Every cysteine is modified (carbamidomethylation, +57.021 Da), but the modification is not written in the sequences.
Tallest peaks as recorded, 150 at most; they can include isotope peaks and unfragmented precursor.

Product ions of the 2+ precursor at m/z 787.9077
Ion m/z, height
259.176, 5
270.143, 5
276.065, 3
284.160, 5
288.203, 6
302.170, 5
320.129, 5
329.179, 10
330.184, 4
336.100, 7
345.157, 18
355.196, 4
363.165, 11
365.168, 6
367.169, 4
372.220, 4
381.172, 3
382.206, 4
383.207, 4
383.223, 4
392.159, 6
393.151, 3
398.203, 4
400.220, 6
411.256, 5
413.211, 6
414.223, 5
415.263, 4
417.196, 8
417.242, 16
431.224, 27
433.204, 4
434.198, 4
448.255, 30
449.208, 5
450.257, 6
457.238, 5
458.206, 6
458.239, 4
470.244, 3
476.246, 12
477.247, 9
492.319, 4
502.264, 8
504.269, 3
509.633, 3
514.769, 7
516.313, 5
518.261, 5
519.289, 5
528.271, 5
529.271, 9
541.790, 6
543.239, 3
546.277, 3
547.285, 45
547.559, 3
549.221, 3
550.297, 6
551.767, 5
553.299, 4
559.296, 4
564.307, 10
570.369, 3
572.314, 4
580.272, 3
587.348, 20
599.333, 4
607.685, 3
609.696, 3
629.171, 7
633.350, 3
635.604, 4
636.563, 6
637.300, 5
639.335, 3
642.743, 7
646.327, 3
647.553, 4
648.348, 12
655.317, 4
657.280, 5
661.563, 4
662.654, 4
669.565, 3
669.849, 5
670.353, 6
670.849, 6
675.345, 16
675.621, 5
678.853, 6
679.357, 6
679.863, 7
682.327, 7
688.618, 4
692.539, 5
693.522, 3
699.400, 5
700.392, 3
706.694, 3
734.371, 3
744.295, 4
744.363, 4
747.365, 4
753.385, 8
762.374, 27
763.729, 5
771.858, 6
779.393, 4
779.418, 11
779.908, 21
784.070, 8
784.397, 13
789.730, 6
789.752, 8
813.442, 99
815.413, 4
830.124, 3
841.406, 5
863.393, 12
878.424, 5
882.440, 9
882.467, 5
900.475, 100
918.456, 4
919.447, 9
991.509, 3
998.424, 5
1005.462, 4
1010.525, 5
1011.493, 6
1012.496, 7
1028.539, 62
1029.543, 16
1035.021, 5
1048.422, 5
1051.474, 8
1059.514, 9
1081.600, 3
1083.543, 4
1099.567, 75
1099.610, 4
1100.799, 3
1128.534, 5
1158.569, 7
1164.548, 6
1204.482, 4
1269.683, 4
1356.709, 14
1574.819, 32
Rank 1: AFSGLAQSPEAVELR (near certain)
Monoisotopic mass: 1573.8100 Da
Mass error: -5.8 ppm
Matched intensity: 56%
Cleavages seen: 11 of 14
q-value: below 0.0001
Taxon: Bos taurus
Order taken from the database: A1-F2, P9-E10, L14-R15
Peak identities:
- y2, 288.203
- int. SGLA, 329.179
- int. SGLA iso1, 330.184
- b4-H2O, 345.157
- b4, 363.165
- y3-NH3, 400.220
- y3, 417.242
- a5, 448.255
- b5, 476.246
- y9++, 514.769
- y4, 516.313
- a6, 519.289
- b6-H2O, 529.271
- b6, 547.285
- y10++, 550.297
- y5, 587.348
- int. PEAVEL, 639.335
- y13-H2O++, 669.849
- y13-NH3++, 670.353
- y13-NH3++ iso1, 670.849
- b7, 675.345
- y13++, 678.853
- y13++ iso1, 679.357
- y13++ iso2, 679.863
- b8-H2O, 744.363
- b8, 762.374
- precursor-NH3++, 779.393
- y7, 813.442
- b9-H2O, 841.406
- y8-H2O, 882.467
- y8, 900.475
- y9-H2O, 1010.525
- y9-NH3, 1011.493
- y9-NH3 iso1, 1012.496
- y9, 1028.539
- y9 iso1, 1029.543
- b11, 1059.514
- y10, 1099.567
- b12, 1158.569
- y12, 1269.683
- y13, 1356.709
- precursor, 1574.819

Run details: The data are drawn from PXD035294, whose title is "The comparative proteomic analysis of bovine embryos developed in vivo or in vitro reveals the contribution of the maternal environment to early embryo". Species: Bos taurus. The sample: material: pool of 4 embryos; time: 8-12 cell stage. The proteins underwent trypsin digestion. Instrument used: timsTOF.